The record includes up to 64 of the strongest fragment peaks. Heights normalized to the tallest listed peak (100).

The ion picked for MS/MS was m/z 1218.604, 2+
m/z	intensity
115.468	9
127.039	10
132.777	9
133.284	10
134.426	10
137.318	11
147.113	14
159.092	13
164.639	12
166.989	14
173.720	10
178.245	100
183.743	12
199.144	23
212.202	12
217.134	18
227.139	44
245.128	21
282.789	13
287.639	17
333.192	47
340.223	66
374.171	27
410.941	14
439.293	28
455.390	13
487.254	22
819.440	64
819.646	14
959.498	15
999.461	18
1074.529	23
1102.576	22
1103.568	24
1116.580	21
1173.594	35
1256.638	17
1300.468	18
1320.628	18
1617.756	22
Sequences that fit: {"(+26.02)-TVLVYGHYDVM(+15.99)PAEPFELWK": 0.75, "something else": 0.25}
Measured neutral mass: 2435.193 Da
Annotation: 147.113: y1+, 333.192: y2+, 819.440: y6+, 1116.580: y9+, 999.461: y16++, 227.139: b2+, 340.223: b3+, 439.293: b4+, 959.498: b8+, 1074.529: b9+, 1173.594: b10+, 1320.628: b11+, 1617.756: b14+, 1256.638: b11-CH4SO+, 199.144: a2+, 217.134: int PF-CO, 245.128: int PF, 374.171: int EPF, 487.254: int PFEL, 159.092: immonium W

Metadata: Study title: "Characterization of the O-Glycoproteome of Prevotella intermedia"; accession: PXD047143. Organism: Prevotella intermedia ATCC 25611 = DSM 20706. Sample conditions: strain: ATCC 25611. Digested with trypsin. Which instrument? Orbitrap Fusion Lumos.